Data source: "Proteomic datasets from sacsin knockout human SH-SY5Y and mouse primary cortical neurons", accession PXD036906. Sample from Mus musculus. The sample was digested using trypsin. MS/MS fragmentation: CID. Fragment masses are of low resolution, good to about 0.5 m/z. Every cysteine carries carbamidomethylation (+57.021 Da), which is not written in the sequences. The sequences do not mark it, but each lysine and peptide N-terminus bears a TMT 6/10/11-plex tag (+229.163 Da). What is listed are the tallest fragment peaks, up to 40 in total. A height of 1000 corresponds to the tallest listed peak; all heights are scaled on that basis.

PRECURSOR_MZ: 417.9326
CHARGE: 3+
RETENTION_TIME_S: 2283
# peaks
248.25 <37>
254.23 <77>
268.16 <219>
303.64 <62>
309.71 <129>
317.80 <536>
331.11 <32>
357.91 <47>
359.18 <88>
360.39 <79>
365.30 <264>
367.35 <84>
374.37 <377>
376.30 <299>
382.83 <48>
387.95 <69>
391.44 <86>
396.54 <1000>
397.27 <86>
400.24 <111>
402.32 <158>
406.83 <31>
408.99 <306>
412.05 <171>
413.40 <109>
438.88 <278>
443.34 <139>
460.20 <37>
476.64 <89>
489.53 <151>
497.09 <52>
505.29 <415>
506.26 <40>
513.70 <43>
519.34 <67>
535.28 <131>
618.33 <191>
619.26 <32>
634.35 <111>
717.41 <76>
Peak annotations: {"y1": 376.30, "y2": 505.29, "y3": 618.33, "y3++": 309.71, "y4": 717.41, "y6++": 443.34, "b3": 535.28, "b3++": 268.16, "b4": 634.35, "b4++": 317.80, "b5++": 374.37, "b6++": 438.88, "b5-H2O++": 365.30, "y4++ or y1-NH3": 359.18, "prec-H2O+++": 412.05, "y2 iso1": 506.26, "y3 iso1": 619.26}
Rank 1: HPAVLEK
How sure: 99%
Not ruled out: none
PTMs: only the fixed ones; Elemental formula: C52[13C]8H100N12[15N]2O14; Precursor mass error: +0.6 ppm; Intensity explained: 55%; Bond coverage: 5 of 6; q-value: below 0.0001; Observed mass: 1250.776 Da